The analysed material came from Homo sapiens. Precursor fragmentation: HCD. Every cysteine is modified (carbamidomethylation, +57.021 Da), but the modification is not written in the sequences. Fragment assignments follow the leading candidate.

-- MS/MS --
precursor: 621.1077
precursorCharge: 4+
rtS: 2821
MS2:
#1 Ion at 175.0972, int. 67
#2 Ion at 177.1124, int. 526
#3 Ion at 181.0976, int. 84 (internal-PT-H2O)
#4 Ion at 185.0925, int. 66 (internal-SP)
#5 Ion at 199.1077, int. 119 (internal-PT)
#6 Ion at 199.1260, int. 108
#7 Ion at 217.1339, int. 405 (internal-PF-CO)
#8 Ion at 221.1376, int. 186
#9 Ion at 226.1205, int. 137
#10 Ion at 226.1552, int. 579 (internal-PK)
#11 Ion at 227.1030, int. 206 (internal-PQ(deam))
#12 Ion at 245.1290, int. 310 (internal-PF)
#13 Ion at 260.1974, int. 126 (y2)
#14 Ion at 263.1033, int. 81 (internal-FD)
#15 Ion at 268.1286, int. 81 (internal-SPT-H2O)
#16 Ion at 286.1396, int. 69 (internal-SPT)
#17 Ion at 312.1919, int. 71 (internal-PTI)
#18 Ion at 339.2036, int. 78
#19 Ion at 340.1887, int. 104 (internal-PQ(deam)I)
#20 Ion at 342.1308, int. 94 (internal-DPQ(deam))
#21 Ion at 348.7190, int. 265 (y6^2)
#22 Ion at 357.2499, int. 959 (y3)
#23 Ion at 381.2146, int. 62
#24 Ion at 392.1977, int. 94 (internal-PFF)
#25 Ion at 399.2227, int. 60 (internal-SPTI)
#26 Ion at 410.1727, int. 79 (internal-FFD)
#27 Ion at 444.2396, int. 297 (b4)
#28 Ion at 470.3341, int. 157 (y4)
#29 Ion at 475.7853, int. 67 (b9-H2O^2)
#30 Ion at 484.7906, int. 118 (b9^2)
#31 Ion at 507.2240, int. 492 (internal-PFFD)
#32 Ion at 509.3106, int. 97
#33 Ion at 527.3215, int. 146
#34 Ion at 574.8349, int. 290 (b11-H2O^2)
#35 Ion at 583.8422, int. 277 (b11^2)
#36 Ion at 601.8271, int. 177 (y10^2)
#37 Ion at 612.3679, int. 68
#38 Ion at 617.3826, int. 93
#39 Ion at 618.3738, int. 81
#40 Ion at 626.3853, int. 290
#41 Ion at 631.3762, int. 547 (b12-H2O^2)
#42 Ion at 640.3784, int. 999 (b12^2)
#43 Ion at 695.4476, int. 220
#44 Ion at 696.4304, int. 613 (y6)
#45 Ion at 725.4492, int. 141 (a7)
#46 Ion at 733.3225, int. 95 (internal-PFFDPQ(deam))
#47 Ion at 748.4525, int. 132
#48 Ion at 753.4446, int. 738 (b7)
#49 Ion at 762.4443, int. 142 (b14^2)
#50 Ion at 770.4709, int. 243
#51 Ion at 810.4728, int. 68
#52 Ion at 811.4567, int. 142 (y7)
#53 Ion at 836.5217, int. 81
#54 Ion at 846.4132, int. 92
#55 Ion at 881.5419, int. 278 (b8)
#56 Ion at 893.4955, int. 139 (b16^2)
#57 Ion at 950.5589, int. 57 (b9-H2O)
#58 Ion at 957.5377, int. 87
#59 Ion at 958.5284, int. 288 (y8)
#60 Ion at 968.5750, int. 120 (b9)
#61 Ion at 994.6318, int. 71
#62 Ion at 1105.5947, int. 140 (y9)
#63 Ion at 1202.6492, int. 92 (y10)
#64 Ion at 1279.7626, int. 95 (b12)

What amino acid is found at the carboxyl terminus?
Residue: leucine or isoleucine (L/I).

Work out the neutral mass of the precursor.
The expression (m/z − 1.00728) × 4 evaluates to 2480.402 Da.

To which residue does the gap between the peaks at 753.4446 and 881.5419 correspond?
Observed 128.0973, residue mass 128.0950, matched to lysine (K).

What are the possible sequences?
1) GRVMPVLKSPTIPFFDPQ(deam)IPKL 0.99

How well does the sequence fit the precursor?
From the calculated m/z, 621.1039, an error of +6.1 ppm follows.

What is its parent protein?
Beta-casein (CSN2, P05814), residues 112 to 133.

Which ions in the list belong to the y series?
y2, y3, y4, y6, y7, y8, y9 and y10.